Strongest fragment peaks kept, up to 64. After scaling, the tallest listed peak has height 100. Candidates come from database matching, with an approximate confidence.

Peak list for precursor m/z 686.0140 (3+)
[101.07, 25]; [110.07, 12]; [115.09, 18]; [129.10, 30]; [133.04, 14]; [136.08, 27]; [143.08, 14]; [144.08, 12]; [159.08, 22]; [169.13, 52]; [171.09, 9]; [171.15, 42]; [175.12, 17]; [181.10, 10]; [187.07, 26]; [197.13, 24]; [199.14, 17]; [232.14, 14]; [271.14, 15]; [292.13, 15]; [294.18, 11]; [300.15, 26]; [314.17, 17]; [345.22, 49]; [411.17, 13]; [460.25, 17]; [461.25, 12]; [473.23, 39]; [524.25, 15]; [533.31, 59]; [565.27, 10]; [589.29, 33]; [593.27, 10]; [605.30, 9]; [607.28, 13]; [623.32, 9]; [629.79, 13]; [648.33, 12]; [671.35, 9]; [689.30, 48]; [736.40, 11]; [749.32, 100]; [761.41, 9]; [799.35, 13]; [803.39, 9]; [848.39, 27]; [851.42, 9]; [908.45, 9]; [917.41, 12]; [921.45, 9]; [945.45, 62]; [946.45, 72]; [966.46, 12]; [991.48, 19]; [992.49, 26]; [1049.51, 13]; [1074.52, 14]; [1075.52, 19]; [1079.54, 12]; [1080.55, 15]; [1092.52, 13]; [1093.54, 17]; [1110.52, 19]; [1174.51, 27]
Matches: {"AAQIGAH(+57.02)TLSGAC(+57.02)LDPAAFK": "35%"}
Peak annotations:
[101.07, 25] <immonium Q>; [110.07, 12] <immonium H>; [115.09, 18] <a2>; [129.10, 30] <y1-H2O>; [133.04, 14] <immonium C(cam)>; [136.08, 27] <none>; [143.08, 14] <b2>; [144.08, 12] <none>; [159.08, 22] <none>; [169.13, 52] <none>; [171.09, 9] <none>; [171.15, 42] <none>; [175.12, 17] <none>; [181.10, 10] <none>; [187.07, 26] <none>; [197.13, 24] <none>; [199.14, 17] <none>; [232.14, 14] <none>; [271.14, 15] <b3>; [292.13, 15] <none>; [294.18, 11] <y2>; [300.15, 26] <none>; [314.17, 17] <none>; [345.22, 49] <none>; [411.17, 13] <none>; [460.25, 17] <none>; [461.25, 12] <none>; [473.23, 39] <none>; [524.25, 15] <none>; [533.31, 59] <y5>; [565.27, 10] <none>; [589.29, 33] <none>; [593.27, 10] <none>; [605.30, 9] <none>; [607.28, 13] <none>; [623.32, 9] <none>; [629.79, 13] <none>; [648.33, 12] <y6>; [671.35, 9] <none>; [689.30, 48] <none>; [736.40, 11] <none>; [749.32, 100] <none>; [761.41, 9] <y7>; [799.35, 13] <none>; [803.39, 9] <none>; [848.39, 27] <none>; [851.42, 9] <none>; [908.45, 9] <none>; [917.41, 12] <none>; [921.45, 9] <y8>; [945.45, 62] <none>; [946.45, 72] <none>; [966.46, 12] <none>; [991.48, 19] <none>; [992.49, 26] <y9>; [1049.51, 13] <y10>; [1074.52, 14] <none>; [1075.52, 19] <none>; [1079.54, 12] <none>; [1080.55, 15] <none>; [1092.52, 13] <none>; [1093.54, 17] <none>; [1110.52, 19] <none>; [1174.51, 27] <none>

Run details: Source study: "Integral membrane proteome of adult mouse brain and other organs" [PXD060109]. The sample was obtained from Mus musculus. Experimental condition: genotype: wild type; material: heart; extract: integral membrane fraction (carbonate-extracted); time: adult. Cleaved with trypsin.